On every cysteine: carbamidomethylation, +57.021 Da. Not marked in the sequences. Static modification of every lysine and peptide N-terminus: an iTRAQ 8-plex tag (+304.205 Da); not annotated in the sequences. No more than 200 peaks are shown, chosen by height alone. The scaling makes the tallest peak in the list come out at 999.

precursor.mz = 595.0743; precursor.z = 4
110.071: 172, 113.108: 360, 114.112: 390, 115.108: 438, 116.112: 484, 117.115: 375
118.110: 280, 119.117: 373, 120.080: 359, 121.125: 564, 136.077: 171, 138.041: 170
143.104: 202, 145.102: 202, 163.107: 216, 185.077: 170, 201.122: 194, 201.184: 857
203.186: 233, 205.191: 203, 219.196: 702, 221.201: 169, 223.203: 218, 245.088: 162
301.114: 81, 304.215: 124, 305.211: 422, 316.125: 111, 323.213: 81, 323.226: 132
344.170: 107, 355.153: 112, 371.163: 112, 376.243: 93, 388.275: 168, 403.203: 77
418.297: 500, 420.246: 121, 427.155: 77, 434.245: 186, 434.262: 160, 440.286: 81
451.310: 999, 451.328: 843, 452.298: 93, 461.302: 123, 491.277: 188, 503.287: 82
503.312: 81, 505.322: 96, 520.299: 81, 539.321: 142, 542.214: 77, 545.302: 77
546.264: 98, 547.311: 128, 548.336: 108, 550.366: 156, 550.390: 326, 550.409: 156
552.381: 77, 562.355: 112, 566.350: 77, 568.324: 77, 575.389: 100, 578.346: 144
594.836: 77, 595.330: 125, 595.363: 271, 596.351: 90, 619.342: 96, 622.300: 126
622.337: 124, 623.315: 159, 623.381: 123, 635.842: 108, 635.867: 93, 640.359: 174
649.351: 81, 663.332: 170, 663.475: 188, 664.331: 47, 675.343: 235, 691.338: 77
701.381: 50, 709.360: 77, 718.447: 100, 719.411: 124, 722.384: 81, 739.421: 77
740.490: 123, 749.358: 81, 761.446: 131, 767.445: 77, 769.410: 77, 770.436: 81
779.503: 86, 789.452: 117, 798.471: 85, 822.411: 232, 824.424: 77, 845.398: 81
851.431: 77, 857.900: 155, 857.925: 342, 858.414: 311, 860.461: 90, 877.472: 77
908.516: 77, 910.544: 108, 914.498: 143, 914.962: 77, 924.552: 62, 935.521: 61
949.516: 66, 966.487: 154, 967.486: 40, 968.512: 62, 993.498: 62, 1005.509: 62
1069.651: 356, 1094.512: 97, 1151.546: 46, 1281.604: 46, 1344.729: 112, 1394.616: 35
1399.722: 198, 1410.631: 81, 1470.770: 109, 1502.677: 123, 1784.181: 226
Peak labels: 451.310: y1 +K, 550.390: y2 +V, 663.475: y3 +L, 434.262: b1 +E, 491.277: b2 +G, 578.346: b5²⁺ +MTK, 635.842: b6²⁺ +D, 1399.722: b7 +E, 1470.770: b8 +A, 857.925: b10²⁺ +ED, 545.302: y7-H2O²⁺, 935.521: y11-NH3²⁺, 305.211: cleaved tag, 113.108: reporter, 114.112: reporter, 115.108: reporter, 116.112: reporter, 117.115: reporter, 118.110: reporter, 119.117: reporter
Top candidate: EGMTKDEAEDLVK
Confidence in the match: very strong, 99%
Mods: only the fixed ones
Calculated monoisotopic mass: 2376.2975 Da
Error: -12.3 ppm
Intensity explained: 27%
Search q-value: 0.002
Protein's organism: Arachis hypogaea
Observed mass: 2376.268 Da
Stretches of unproven order: M3-K5, E9-D10

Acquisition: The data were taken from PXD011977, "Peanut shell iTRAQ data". Sampled organism(s): Arachis hypogaea. Conditions of this sample: run type: fraction series; material: shell; extract: high-pH reversed-phase peptide fraction; itraq channels: mixed treatment conditions. Protease: trypsin. Acquisition instrument: TripleTOF 5600.